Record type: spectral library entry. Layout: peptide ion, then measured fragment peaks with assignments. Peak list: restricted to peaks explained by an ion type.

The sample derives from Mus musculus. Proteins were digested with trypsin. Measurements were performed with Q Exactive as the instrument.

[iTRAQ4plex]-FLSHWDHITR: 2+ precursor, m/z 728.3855
110.0710 (rel. 140)(immonium H) 145.1080 (rel. 240)(intact tag) 175.1190 (rel. 215)(y1) 223.1550 (rel. 89)(HI-CO internal) 225.0980 (rel. 90)(SH internal) 251.1500 (rel. 143)(HI internal) 253.0930 (rel. 61)(DH internal) 264.1820 (rel. 106)(a1) 276.1660 (rel. 96)(y2) 292.1780 (rel. 275)(b1)
366.1770 (rel. 52)(DHI internal) 389.2500 (rel. 58)(y3) 405.2620 (rel. 74)(b2) 439.1720 (rel. 136)(HWD internal) 464.2990 (rel. 39)(a3) 474.2830 (rel. 200)(b3-H2O) 492.2940 (rel. 122)(b3) 509.2820 (rel. 95)(y4-NH3) 526.3090 (rel. 999)(y4) 534.2640 (rel. 60)(b7++)
601.3580 (rel. 87)(a4) 611.3420 (rel. 57)(b4-H2O) 624.3100 (rel. 46)(y5-NH3) 629.3530 (rel. 57)(b4) 641.3360 (rel. 144)(y5) 827.4160 (rel. 244)(y6) 930.4600 (rel. 154)(b6) 964.4750 (rel. 200)(y7) 1033.4969 (rel. 51)(y8-H2O) 1051.5070 (rel. 285)(y8)
1164.5900 (rel. 211)(y9)
Confidence in the match: 0.99

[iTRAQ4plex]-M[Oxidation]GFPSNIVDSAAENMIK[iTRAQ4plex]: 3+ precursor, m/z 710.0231
120.0810 (rel. 822)(immonium F) 145.1080 (rel. 264)(intact tag) 291.2150 (rel. 999)(y1) 404.2980 (rel. 332)(y2) 496.2350 (rel. 420)(b3) 535.3390 (rel. 152)(y3) 649.3830 (rel. 155)(y4) 730.3650 (rel. 121)(b6-CH4SO) 794.3620 (rel. 757)(b6) 849.4630 (rel. 146)(y6)
907.4460 (rel. 229)(b7) 1122.5570 (rel. 115)(y9)
Confidence in the match: 0.99

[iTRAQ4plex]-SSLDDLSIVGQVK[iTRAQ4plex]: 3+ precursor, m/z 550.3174
145.1080 (rel. 185)(intact tag) 158.0920 (rel. 78)(GQ-CO internal) 183.1130 (rel. 80)(SL-H2O internal) 186.0870 (rel. 94)(GQ internal) 201.1230 (rel. 80)(SL internal) 285.1550 (rel. 79)(VGQ internal) 291.2150 (rel. 861)(y1) 390.2830 (rel. 474)(y2) 432.2580 (rel. 120)(b3) 501.3150 (rel. 137)(y3-NH3)
547.2840 (rel. 340)(b4) 558.3380 (rel. 82)(y4-NH3) 575.3640 (rel. 912)(y4) 662.3120 (rel. 988)(b5) 674.4320 (rel. 387)(y5) 775.3960 (rel. 314)(b6) 844.4170 (rel. 999)(b7-H2O) 862.4280 (rel. 402)(b7) 957.5040 (rel. 130)(b8-H2O)
Confidence in the match: 0.99